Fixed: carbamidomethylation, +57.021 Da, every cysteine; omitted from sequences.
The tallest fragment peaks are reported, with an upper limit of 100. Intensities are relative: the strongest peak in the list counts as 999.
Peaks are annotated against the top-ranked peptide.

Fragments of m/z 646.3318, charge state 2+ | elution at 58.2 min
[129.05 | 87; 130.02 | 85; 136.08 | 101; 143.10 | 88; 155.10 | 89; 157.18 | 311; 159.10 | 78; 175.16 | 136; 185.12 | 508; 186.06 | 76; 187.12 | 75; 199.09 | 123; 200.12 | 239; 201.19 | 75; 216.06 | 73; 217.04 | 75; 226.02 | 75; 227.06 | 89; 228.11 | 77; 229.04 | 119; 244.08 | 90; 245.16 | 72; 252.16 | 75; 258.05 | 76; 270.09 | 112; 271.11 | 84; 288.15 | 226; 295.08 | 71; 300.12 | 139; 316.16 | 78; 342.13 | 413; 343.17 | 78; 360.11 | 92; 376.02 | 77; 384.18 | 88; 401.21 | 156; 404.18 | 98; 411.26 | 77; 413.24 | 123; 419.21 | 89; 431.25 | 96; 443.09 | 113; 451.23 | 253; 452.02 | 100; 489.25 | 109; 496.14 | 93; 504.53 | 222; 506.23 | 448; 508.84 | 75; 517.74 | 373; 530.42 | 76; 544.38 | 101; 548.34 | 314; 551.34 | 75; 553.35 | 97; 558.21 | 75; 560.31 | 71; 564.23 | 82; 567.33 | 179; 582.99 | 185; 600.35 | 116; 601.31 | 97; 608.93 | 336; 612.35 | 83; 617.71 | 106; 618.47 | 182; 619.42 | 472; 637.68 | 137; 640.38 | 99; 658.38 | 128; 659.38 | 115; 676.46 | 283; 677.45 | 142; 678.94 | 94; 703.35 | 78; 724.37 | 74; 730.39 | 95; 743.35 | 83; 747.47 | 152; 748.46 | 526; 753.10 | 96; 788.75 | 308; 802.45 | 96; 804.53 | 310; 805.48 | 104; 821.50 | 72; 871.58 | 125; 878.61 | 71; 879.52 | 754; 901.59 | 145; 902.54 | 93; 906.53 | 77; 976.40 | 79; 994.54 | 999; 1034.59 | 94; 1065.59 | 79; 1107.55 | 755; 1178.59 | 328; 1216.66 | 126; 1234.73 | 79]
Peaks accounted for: 419.21 y3, 506.23 y4, 619.42 y5, 748.46 y6, 879.52 y7, 994.54 y8, 1107.55 y9, 1178.59 y10, 413.24 b4, 544.38 b5, 401.21 y3-H2O, 489.25 y4-NH3, 730.39 y6-H2O, 976.40 y8-H2O, 157.18 a2, 185.12 y1 or b2, 136.08 Imm-Y
Leading candidate: LALDMEISAYR[Label:13C(6)15N(4)]
Match confidence: 99%
PTMs: a heavy SILAC label on R11; Elemental formula: C50[13C]6H92N10[15N]4O18S; Error: -2.1 ppm; Bonds covered: 8 of 10; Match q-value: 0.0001; Protein: Lamin-B1 (LMNB1, P20700); Protein's organism: Homo sapiens; Observed mass: 1290.649 Da; Order not shown by the fragments: A9-R11

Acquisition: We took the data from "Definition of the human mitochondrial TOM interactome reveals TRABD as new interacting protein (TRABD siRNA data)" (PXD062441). The biological source of the sample is Homo sapiens. The study maps the human mitochondrial TOM complex interactome and identifies TRABD as a new interactor. In this dataset, HEK293 cells were treated with TRABD siRNA or non-targeting siRNA, SILAC labelled, and lysates were mixed to measure the effect of TRABD knockdown on the cellular proteome, in four biological replicates with a label switch. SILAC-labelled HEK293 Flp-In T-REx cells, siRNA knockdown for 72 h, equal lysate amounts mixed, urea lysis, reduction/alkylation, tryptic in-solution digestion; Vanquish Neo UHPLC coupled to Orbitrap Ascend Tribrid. Proteolytic enzyme: trypsin. Instrument = Orbitrap Ascend; fragmentation = HCD. Expect fragment mass errors of up to 0.5 m/z.